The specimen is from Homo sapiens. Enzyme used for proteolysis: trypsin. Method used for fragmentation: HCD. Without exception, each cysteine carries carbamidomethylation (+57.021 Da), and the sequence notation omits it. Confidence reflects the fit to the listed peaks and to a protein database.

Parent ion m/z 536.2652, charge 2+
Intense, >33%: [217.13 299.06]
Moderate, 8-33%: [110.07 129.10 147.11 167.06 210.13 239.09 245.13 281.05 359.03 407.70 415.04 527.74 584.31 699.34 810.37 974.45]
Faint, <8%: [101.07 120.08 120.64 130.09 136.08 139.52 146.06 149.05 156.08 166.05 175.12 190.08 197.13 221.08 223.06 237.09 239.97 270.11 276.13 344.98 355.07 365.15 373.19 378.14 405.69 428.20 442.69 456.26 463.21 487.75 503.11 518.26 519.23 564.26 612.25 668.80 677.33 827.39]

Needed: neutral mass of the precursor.
1070.516 Da, where the mass equals 2 times (m/z − 1.00728).

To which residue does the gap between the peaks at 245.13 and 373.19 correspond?
The difference is 128.06, which corresponds to glutamine (Q), residue mass 128.06.

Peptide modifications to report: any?
Yes, it has deamidation on N4.

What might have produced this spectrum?
PFQN(deam)QTHAK - 95%

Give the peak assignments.
y1 at 147.11, y4 at 456.26, y5 at 584.31, y6 at 699.34, y7 at 827.39, b2 at 245.13, b3 at 373.19, b8 2+ at 463.21, y1-H2O at 129.10, y1-NH3 at 130.09, y7-NH3 at 810.37, y7-NH3 2+ at 405.69, a2 at 217.13, imm(Q) at 101.07, imm(H) at 110.07, imm(F) at 120.08

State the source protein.
Mitogen-activated protein kinase 8 (MAPK8, P45983), residues 60 to 68 (other genes whose proteins hold it: 2).

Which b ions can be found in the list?
b2, b3 and b8.

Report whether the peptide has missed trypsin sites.
Missed sites: 0.